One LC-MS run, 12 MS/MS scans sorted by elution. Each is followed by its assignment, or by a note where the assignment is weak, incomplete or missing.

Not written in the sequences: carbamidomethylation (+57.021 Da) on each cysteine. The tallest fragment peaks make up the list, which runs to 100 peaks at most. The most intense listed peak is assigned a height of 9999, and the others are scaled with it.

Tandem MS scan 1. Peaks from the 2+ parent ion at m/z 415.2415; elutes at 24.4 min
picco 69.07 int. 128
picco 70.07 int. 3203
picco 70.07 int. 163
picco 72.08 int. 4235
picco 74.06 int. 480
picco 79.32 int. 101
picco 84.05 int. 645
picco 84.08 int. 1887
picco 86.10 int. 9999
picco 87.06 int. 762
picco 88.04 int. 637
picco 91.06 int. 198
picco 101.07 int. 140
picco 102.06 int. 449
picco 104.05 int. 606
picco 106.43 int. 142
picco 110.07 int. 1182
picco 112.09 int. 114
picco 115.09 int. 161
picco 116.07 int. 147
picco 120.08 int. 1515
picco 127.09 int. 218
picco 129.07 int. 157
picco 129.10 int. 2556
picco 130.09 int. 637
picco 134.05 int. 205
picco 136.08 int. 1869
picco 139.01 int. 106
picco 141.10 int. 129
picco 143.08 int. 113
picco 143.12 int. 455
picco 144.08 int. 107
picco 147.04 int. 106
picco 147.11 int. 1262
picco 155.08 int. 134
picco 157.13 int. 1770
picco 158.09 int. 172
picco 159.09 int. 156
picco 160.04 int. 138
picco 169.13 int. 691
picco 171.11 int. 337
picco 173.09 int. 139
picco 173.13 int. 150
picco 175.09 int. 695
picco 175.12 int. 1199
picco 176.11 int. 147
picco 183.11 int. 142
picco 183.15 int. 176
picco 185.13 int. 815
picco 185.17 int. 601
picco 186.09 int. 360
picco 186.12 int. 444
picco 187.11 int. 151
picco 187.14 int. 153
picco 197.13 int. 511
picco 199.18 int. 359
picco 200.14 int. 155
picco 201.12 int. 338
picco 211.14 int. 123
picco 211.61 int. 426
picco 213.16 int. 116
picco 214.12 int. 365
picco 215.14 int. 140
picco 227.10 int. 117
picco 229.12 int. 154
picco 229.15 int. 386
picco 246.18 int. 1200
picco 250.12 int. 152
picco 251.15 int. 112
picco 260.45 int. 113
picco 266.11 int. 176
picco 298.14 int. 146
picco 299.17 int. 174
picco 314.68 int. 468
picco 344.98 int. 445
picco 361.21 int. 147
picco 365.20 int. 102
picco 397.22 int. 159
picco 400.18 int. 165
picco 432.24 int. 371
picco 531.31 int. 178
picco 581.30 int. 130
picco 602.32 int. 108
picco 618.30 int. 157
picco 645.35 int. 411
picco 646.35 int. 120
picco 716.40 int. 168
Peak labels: imm. V (72.08) | imm. K-NH3 (84.08) | imm. L/I (86.10) | imm. N (87.06) | imm. D (88.04) | y1-H2O (129.10) | y1-NH3 (130.09) | int(VA-CO) (143.12) | y1 (147.11) | a2 (157.13) | int(AN-CO) (158.09) | int(VA) (171.11) | b2 (185.13) | int(AN) (186.09) | int(NV-CO) (186.12) | int(NV) (214.12) | y2-NH3 (229.15) | y2 (246.18) | b3 (299.17) | y3 (361.21) | int(NVAD) (400.18) | y4 (432.24) | y5 (531.31) | y6 (645.35) | y7 (716.40)
Proposed sequence: LANVADVK
Reliability: 95%
Alternative assignments: none in contention

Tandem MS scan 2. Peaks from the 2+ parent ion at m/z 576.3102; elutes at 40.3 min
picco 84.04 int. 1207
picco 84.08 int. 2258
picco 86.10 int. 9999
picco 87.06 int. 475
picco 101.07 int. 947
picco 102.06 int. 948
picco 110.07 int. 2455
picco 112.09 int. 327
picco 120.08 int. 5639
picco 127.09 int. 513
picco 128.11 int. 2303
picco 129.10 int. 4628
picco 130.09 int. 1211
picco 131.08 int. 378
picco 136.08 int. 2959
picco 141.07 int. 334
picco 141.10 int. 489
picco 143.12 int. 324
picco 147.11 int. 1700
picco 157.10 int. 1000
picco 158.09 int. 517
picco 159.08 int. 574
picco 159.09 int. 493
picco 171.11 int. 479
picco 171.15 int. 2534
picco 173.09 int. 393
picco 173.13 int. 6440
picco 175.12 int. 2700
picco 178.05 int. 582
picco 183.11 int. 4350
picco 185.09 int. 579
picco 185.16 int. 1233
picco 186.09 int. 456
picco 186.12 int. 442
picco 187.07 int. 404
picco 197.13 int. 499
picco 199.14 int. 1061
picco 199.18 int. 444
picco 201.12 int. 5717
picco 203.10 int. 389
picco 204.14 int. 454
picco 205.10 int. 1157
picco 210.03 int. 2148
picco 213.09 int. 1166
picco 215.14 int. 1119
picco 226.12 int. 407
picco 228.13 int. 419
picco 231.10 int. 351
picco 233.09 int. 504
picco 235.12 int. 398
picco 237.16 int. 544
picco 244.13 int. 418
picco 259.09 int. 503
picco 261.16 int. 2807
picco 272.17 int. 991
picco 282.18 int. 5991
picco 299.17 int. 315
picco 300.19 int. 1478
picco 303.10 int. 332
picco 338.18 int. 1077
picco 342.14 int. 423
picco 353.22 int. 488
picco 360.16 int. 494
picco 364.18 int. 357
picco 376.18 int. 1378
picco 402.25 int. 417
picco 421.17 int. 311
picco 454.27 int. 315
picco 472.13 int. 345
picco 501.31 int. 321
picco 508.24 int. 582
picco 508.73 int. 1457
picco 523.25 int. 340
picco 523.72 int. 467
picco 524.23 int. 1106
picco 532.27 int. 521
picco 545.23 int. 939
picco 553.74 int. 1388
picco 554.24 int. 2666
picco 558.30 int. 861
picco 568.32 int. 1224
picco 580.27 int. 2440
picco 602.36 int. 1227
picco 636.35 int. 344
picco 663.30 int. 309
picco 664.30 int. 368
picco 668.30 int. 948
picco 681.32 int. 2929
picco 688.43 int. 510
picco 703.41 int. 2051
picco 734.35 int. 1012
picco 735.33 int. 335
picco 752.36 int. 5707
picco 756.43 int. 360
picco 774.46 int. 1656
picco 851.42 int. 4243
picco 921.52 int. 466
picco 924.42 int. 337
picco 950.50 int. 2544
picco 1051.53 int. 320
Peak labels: imm. K-NH3 (84.08) | imm. N (87.06) | imm. F (120.08) | y1-H2O (129.10) | y1-NH3 (130.09) | int(TG-CO) (131.08) | int(TG-H2O) (141.07) | int(VA-CO) (143.12) | y1 (147.11) | int(TG) (159.08) | int(VA) (171.11) | int(VV-CO) (171.15) | int(AT) (173.09) | a2 (173.13) | b2-H2O (183.11) | int(VV) (199.14) | b2 (201.12) | y2-NH3 (244.13) | y2 (261.16) | b3-H2O (282.18) | b3 (300.19) | y3 (376.18) | y4 (523.25) | y5 (580.27) | y6-H2O (663.30) | y6-NH3 (664.30) | y6 (681.32) | y7-H2O (734.35) | y7-NH3 (735.33) | y7 (752.36) | y8 (851.42) | y9 (950.50) | y10 (1051.53)
Proposed sequence: VTVVATGFDNK at M+1
Reliability: 99%
Alternative assignments: none in contention

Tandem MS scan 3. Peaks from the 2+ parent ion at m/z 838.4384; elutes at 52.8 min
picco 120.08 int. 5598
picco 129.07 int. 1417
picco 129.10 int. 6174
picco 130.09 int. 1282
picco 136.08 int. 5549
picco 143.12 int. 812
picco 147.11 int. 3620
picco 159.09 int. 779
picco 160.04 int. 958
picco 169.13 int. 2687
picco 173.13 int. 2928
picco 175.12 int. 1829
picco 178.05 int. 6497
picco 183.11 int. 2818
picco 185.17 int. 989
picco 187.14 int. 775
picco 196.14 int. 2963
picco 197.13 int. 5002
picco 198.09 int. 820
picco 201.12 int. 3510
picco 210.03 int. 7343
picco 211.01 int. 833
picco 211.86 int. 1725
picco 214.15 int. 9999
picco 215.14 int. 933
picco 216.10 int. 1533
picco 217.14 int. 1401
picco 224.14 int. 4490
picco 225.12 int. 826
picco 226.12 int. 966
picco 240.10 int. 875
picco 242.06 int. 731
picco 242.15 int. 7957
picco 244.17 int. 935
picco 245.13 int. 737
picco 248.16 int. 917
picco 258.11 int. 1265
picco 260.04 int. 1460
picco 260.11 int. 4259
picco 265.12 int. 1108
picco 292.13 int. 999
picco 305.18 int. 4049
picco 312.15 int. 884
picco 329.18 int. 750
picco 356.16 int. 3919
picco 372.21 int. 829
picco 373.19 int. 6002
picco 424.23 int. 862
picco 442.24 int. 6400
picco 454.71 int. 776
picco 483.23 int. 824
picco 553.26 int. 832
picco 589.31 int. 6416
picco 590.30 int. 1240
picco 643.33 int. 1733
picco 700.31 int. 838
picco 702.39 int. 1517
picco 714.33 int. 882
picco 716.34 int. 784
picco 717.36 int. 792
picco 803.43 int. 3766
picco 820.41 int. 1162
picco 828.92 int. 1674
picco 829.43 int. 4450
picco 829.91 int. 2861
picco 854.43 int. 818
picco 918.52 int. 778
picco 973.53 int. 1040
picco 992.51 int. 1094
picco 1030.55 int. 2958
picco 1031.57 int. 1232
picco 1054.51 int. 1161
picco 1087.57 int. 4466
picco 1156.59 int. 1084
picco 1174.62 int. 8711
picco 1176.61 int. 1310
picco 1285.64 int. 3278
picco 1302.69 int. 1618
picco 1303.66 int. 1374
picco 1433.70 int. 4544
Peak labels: imm. F (120.08) | y1-H2O (129.10) | y1-NH3 (130.09) | y1 (147.11) | int(QS-H2O) (198.09) | a2 (214.15) | int(QS) (216.10) | int(LM-CO) (217.14) | b2-H2O (224.14) | b2-NH3 (225.12) | b2 (242.15) | int(LM) (245.13) | y2 (248.16) | int(MQ) (260.11) | y3 (305.18) | int(GGLT) (329.18) | b3-NH3 (356.16) | b3 (373.19) | y4-H2O (424.23) | y4 (442.24) | b4-H2O (483.23) | y5 (589.31) | y13-NH3++ (643.33) | y6 (702.39) | y14++ (717.36) | y7 (803.43) | p-H2O++ (828.92) | p-NH3++ (829.43) | b9-H2O (854.43) | y9 (973.53) | y10 (1030.55) | y11 (1087.57) | y12-H2O (1156.59) | y12 (1174.62) | y13-NH3 (1285.64) | y13 (1302.69) | y14 (1433.70)
Proposed sequence: QLMQSGGGLTIFHGTK at M+1
Reliability: 99%
Alternative assignments: none in contention

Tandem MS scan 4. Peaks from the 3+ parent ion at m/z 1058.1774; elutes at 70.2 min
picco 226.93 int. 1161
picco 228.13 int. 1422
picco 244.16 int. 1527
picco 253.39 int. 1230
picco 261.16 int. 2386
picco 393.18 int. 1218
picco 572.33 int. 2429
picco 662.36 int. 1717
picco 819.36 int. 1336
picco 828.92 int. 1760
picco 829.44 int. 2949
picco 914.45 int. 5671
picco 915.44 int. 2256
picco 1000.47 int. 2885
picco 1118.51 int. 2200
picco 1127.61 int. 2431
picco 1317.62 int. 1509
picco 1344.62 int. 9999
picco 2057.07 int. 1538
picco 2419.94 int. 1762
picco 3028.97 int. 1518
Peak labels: int(LN) (228.13) | y2 (261.16) | b12++ (662.36) | b16++ (914.45) | y10 (1118.51) | b10 (1127.61) | y12 (1344.62)
Proposed sequence: KLTLNLGYSHPVEMEDPEGLESEVQDNK at M+1
Reliability: 60%
Alternative assignments: other (40%)

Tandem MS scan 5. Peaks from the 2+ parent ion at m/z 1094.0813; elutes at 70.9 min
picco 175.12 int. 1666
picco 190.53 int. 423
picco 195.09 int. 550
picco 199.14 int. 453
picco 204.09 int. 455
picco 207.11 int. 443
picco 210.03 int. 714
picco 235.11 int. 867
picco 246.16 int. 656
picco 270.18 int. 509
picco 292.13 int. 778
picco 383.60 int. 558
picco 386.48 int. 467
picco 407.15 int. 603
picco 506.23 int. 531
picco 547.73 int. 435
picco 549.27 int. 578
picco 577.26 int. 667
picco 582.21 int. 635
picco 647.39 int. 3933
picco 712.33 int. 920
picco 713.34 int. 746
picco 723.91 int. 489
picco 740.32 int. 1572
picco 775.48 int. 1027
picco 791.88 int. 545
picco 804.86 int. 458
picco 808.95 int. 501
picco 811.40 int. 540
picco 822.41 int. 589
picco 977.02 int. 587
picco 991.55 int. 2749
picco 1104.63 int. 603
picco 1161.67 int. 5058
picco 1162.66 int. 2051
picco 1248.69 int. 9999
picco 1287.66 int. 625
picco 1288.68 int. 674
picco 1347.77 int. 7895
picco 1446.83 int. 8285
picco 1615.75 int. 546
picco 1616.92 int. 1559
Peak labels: y1 (175.12) | int(VV) (199.14) | a2 (207.11) | b2 (235.11) | int(GIV) (270.18) | b3 (292.13) | int(AGYD) (407.15) | y5 (647.39) | a7 (712.33) | y13++ (723.91) | b7 (740.32) | y6 (775.48) | y8 (991.55) | y9 (1104.63) | y10 (1161.67) | y11 (1248.69) | y12 (1347.77) | y13 (1446.83) | y15 (1616.92)
Proposed sequence: YAGYDGIVVSGISEKPVYLR at M+1
Reliability: 99%
Alternative assignments: none in contention

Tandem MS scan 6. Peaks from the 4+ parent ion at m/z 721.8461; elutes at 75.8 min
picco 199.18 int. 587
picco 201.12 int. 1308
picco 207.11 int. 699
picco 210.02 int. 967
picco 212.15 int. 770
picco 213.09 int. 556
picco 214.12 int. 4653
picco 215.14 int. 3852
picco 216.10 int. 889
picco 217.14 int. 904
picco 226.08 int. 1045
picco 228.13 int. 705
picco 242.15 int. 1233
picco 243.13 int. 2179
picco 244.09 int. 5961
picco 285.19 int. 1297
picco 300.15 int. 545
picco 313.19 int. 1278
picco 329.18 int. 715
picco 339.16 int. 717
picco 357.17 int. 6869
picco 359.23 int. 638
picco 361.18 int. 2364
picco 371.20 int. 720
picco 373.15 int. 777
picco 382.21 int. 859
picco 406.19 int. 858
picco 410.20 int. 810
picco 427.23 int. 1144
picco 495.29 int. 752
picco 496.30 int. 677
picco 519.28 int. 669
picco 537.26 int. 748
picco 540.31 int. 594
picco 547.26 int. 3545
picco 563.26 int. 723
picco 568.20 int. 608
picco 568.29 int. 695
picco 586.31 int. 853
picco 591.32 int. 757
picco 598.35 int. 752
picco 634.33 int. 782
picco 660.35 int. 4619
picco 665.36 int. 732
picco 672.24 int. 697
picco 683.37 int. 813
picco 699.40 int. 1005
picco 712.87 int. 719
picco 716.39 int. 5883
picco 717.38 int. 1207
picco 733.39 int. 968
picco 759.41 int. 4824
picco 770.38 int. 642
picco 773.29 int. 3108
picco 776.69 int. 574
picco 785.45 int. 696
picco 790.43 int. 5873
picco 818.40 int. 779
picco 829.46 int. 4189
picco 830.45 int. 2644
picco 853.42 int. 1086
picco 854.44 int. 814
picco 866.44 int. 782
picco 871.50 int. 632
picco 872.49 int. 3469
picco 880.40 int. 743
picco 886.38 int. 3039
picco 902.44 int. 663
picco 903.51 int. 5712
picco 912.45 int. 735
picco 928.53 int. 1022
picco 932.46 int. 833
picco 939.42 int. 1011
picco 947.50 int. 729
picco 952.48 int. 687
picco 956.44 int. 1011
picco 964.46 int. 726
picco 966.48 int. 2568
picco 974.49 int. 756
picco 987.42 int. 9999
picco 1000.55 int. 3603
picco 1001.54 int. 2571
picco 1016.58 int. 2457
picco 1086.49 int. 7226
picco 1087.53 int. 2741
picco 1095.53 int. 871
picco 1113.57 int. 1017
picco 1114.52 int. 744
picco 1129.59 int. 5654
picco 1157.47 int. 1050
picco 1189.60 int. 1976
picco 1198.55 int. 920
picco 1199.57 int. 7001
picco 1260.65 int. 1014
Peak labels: y3 (359.23) | y4 (496.30) | y14+++ (537.26) | y10-H2O++ (586.31) | b6 (598.35) | b7 (699.40) | y6 (716.39) | y7 (829.46) | y8 (928.53) | y10 (1189.60) | y11 (1260.65)
Proposed sequence: LKDAGITPMTMDDAYATCVIGYHLAR at M+1
Reliability: 90%
Alternative assignments: none in contention

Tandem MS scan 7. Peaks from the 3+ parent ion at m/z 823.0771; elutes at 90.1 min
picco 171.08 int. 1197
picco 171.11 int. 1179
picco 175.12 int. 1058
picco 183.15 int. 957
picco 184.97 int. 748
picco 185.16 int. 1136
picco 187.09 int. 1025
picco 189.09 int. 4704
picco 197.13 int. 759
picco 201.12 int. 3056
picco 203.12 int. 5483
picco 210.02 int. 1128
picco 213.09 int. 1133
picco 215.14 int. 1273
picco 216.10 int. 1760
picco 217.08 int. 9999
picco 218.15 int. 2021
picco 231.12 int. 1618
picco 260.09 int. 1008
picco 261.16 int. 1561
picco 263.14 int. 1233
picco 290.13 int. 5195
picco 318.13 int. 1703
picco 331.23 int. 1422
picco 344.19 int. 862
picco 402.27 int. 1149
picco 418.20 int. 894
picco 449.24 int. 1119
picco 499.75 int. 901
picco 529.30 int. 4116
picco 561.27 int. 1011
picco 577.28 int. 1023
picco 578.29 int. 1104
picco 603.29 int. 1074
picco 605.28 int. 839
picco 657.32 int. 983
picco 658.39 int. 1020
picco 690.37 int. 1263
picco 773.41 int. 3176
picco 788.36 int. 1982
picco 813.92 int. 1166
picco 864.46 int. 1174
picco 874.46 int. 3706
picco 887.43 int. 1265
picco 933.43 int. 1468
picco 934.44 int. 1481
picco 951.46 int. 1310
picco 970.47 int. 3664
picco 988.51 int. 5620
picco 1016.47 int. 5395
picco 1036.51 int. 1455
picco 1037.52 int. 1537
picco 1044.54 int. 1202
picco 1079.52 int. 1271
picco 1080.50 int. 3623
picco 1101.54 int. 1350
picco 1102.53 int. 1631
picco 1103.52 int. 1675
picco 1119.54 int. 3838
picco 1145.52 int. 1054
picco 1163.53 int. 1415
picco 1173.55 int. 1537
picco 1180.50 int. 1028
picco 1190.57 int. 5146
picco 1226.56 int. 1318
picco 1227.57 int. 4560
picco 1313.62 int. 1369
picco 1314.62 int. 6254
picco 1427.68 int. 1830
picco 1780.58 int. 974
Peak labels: y2-NH3 (201.12) | a2 (203.12) | y2 (218.15) | b2 (231.12) | int(SDG) (260.09) | y3 (331.23) | y4 (402.27) | b6 (603.29) | y6 (658.39) | y7 (773.41) | b8 (788.36) | y8 (874.46) | b9 (887.43) | y9 (988.51) | b10 (1016.47) | y10-H2O (1101.54) | y10-NH3 (1102.53) | y10-NH3 isotope (1103.52) | y10 (1119.54) | b11-H2O (1145.52) | b11 (1163.53) | y11-NH3 (1173.55) | y11 (1190.57)
Proposed sequence: MVSDGLQGVEFIAMNTDQQALAK at M+1
Reliability: 99%
Alternative assignments: none in contention

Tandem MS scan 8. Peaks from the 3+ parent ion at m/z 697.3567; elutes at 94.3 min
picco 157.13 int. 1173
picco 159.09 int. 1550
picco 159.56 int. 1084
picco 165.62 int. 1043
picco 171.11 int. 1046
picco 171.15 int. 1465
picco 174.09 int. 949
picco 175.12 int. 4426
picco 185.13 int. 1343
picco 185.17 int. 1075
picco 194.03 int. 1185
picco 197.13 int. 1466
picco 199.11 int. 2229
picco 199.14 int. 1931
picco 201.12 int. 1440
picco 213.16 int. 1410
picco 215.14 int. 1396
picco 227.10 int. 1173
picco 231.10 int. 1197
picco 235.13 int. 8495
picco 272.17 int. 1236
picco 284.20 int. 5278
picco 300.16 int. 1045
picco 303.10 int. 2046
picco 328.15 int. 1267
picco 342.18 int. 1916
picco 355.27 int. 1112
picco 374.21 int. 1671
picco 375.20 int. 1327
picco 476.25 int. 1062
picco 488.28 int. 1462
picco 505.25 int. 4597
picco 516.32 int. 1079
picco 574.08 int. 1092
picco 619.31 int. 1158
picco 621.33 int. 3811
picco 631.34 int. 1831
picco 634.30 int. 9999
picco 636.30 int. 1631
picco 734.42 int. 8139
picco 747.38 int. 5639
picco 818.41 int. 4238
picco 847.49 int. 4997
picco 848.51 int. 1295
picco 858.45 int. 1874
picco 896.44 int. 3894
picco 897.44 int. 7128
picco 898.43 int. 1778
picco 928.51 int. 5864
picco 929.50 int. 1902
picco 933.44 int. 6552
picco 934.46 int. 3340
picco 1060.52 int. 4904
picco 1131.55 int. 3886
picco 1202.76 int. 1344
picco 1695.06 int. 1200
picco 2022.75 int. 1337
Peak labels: y1 (175.12) | b3 (342.18) | y3 (374.21) | y4 (505.25) | y5 (634.30) | y6 (747.38) | y7 (818.41) | y8 (933.44)
Proposed sequence: VNQIGSLTETLDAIEMAQR at M+1
Reliability: 90%
Alternative assignments: none in contention

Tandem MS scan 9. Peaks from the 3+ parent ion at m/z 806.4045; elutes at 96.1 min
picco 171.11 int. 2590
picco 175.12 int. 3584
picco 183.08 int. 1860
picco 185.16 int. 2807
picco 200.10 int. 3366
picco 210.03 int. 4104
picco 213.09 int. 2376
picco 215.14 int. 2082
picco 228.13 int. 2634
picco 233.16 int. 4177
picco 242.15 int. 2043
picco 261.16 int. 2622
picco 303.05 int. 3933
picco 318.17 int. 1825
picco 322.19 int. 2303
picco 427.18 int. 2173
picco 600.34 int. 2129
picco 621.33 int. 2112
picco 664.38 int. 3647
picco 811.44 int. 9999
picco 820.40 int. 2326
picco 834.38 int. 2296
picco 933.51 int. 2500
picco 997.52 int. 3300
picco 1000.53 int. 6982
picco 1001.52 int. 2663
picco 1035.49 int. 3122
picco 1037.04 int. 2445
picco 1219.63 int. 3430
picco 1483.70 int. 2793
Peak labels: y1 (175.12) | b2-NH3 (183.08) | b2 (200.10) | int(ALH) (322.19) | b12-H2O++ (621.33) | y5 (664.38) | y6 (811.44) | b9 (933.51) | y7 (997.52) | y11 (1483.70)
Proposed sequence: AQLDALHALPDNCWFVNYLR at M+1
Reliability: 85%
Alternative assignments: other (15%)

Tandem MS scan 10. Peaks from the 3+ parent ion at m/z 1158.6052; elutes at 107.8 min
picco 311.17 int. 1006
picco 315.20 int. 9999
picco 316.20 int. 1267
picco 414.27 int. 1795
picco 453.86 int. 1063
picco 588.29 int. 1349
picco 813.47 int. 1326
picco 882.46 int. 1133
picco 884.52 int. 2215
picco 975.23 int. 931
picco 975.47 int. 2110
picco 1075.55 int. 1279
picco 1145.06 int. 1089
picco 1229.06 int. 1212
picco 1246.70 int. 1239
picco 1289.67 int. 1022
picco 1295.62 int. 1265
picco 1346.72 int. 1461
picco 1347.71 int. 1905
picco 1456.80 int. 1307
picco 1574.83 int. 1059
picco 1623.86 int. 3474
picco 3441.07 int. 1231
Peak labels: y3 (315.20) | y4 (414.27) | y8 (813.47) | y9 (884.52) | b10 (975.47) | y16 (1623.86)
Proposed sequence: AVFTDLAADAVVSGGQTMNPATEDILAAIQSVPAK at M+2
Reliability: 55%
Alternative assignments: other (45%)

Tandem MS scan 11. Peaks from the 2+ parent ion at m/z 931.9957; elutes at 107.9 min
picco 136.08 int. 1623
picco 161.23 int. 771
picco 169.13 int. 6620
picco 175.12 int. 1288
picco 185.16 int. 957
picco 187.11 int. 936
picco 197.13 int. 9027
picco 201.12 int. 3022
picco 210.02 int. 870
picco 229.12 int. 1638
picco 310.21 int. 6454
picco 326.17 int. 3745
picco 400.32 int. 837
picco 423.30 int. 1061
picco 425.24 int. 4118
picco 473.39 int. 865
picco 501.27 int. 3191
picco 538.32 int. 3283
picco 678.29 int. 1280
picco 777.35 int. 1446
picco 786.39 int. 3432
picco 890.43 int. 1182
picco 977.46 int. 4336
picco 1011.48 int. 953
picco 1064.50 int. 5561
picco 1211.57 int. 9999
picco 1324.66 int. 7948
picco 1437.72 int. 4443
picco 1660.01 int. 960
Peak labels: int(PV-CO) (169.13) | y1 (175.12) | int(PV) (197.13) | a2 (201.12) | b2 (229.12) | int(IPV) (310.21) | b3 (326.17) | int(IPVI) (423.30) | b4 (425.24) | b5 (538.32) | y5 (678.29) | y6 (777.35) | y7 (890.43) | y8 (977.46) | y9 (1064.50) | y10 (1211.57) | y11 (1324.66) | y12 (1437.72)
Proposed sequence: DIPVIIFSSLVNEEMR at M+1
Reliability: 65%
Alternative assignments: N(deam)IPVIIFSSLVNEEMR at M+1 (25%)

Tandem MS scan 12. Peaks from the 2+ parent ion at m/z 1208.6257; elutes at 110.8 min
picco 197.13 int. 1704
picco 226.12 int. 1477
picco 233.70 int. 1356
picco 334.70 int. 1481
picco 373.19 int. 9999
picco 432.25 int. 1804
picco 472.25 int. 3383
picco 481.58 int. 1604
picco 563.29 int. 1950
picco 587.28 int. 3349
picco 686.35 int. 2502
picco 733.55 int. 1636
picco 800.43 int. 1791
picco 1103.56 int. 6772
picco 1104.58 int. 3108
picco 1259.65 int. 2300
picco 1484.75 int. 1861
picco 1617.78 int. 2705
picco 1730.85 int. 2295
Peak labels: int(PFQ) (373.19) | y4 (432.25) | int(PFQV) (472.25) | y5 (563.29) | b5 (587.28) | b6 (686.35) | y10 (1103.56) | y12 (1259.65) | y14-H2O (1484.75) | y15 (1617.78) | y16 (1730.85)
Proposed sequence: VDPFQVLDQN(deam)GVGQLIEMAVDK
Reliability: 85%
Alternative assignments: other (15%)

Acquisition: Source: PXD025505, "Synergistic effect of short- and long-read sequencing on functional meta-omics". Recorded for this sample: organism: human gut metagenome; material: feces; clinical group: healthy; extract: protein fraction from sequential DNA/RNA/protein extraction, in-gel tryptic digest. Digest: trypsin. Source instrument: Q Exactive HF.